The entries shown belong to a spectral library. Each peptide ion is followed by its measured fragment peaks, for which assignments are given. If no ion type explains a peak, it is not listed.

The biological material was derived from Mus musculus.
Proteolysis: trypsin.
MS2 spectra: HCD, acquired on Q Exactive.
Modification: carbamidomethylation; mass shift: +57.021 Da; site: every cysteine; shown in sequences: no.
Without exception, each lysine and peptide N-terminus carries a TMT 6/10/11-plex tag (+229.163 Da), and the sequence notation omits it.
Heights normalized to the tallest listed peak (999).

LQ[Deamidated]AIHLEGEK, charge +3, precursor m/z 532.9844
102.055 = 21 (E immonium)
110.072 = 999 (H immonium)
215.139 = 31 (internal-LE-CO)
223.155 = 38 (internal-IH-CO)
230.170 = 227 (cleaved tag)
243.134 = 17 (internal-LE)
251.150 = 52 (internal-IH)
315.259 = 25 (a1)
343.254 = 57 (b1)
376.275 = 157 (y1)
397.242 = 142 (b5^2)
444.302 = 15 (a2)
471.266 = 15 (y6^2)
472.297 = 176 (b2)
487.306 = 15 (y2-H2O)
505.318 = 28 (y2)
515.339 = 52 (a3)
543.334 = 482 (b3)
562.340 = 219 (y3)
628.423 = 80 (a4)
656.417 = 512 (b4)
673.370 = 64 (y4-H2O)
691.382 = 170 (y4)
793.476 = 27 (b5)
804.466 = 90 (y5)
Match confidence: 99%